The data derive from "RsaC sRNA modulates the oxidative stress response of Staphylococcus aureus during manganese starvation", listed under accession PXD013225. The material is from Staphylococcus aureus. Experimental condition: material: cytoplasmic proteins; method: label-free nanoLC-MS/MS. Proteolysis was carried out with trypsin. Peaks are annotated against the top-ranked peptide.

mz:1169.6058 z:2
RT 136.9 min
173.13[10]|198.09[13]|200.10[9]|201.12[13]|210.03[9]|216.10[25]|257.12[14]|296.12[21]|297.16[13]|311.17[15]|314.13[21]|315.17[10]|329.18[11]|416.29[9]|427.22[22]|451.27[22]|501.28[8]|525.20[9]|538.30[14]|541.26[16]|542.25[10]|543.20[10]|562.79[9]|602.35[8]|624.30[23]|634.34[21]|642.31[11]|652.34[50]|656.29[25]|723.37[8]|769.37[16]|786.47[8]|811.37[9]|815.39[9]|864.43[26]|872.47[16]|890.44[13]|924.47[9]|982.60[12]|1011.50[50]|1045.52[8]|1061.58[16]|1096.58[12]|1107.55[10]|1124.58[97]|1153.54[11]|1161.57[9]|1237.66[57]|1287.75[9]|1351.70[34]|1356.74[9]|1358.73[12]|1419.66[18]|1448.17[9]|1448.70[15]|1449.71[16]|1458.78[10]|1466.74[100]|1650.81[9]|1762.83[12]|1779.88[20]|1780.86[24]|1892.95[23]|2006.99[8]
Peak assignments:
| m/z | ion |
|---|---|
| 872.47 | y8 |
| 201.12 | b2 |
| 451.27 | b4 |
| 538.30 | b5 |
| 652.34 | b6 |
| 864.43 | b8 |
| 1011.50 | b9 |
| 1124.58 | b10 |
| 562.79 | b10^2+ |
| 1237.66 | b11 |
| 1351.70 | b12 |
| 1466.74 | b13 |
| 1650.81 | b15 |
| 1779.88 | b16 |
| 890.44 | b16^2+ |
| 1892.95 | b17 |
| 2006.99 | b18 |
| 634.34 | b6-H2O |
| 1107.55 | b10-NH3 |
| 1449.71 | b13-NH3 |
| 1762.83 | b16-NH3 |
| 1045.52 | b19-H2O^2+ |
| 173.13 | a2 |
| 1096.58 | a10 |
| 198.09 | NT-H2O internal |
| 216.10 | NT internal |
| 296.12 | PSE-H2O internal |
| 297.16 | NTV-H2O internal |
| 311.17 | INT-H2O internal |
| 314.13 | PSE internal |
| 315.17 | NTV internal |
| 329.18 | INT internal |
| 427.22 | PSEI internal |
| 541.26 | PSEIN internal |
| 642.31 | PSEINT internal |
Ranking:
1. SLLHSNPDFIINDPSEINTVL: 0.99
Modifications: none | Chemical formula: C104H164N26O35 | Theoretical neutral mass: 2337.1852 Da | Precursor error: +5.0 ppm | Share of listed intensity explained: 71% | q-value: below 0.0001 | Measured neutral mass: 2337.197 Da | Stretches of unproven order: S1-L2, L3-H4, P7-D8, P14-S15, T19-L21